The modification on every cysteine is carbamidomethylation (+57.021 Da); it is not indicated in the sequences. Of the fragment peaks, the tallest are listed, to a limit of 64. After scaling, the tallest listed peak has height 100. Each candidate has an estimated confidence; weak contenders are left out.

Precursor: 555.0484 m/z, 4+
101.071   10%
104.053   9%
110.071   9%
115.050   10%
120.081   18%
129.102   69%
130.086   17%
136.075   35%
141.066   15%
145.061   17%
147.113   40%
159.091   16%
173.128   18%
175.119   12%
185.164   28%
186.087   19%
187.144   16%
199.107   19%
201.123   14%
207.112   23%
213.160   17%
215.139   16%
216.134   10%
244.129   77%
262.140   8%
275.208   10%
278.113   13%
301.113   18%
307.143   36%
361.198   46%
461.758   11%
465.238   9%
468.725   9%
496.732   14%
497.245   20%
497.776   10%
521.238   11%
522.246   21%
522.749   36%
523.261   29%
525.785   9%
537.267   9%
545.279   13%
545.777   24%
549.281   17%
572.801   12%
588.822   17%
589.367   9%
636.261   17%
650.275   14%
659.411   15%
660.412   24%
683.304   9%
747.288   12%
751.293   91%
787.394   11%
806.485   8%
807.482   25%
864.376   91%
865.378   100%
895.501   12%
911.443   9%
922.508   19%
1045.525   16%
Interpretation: ITVSKDNTTIVN[Deamidated]GAGDKQNIK, probability 0.45; ITVSKDNTTIVNGAGDKQN[Deamidated]IK, probability 0.05
Observed mass: 2216.164 Da
Identified fragments, taking the likeliest candidate:
101.071   10% = immonium Q
104.053   9% = n/a
110.071   9% = n/a
115.050   10% = n/a
120.081   18% = n/a
129.102   69% = y1-H2O
130.086   17% = y1-NH3
136.075   35% = n/a
141.066   15% = n/a
145.061   17% = n/a
147.113   40% = y1
159.091   16% = n/a
173.128   18% = n/a
175.119   12% = n/a
185.164   28% = n/a
186.087   19% = n/a
187.144   16% = a2
199.107   19% = n/a
201.123   14% = n/a
207.112   23% = n/a
213.160   17% = n/a
215.139   16% = b2
216.134   10% = n/a
244.129   77% = n/a
262.140   8% = n/a
275.208   10% = n/a
278.113   13% = n/a
301.113   18% = n/a
307.143   36% = n/a
361.198   46% = n/a
461.758   11% = n/a
465.238   9% = n/a
468.725   9% = n/a
496.732   14% = n/a
497.245   20% = n/a
497.776   10% = n/a
521.238   11% = n/a
522.246   21% = n/a
522.749   36% = n/a
523.261   29% = y10(2+)
525.785   9% = n/a
537.267   9% = n/a
545.279   13% = n/a
545.777   24% = n/a
549.281   17% = n/a
572.801   12% = y11(2+)
588.822   17% = n/a
589.367   9% = n/a
636.261   17% = n/a
650.275   14% = n/a
659.411   15% = n/a
660.412   24% = n/a
683.304   9% = n/a
747.288   12% = n/a
751.293   91% = n/a
787.394   11% = n/a
806.485   8% = n/a
807.482   25% = n/a
864.376   91% = n/a
865.378   100% = n/a
895.501   12% = n/a
911.443   9% = n/a
922.508   19% = n/a
1045.525   16% = y10

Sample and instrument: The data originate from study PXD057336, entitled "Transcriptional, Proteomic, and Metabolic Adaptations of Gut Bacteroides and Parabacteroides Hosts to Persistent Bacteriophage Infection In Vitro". The proteins underwent trypsin digestion. The instrument was Orbitrap Exploris 480, and the fragmentation method was HCD.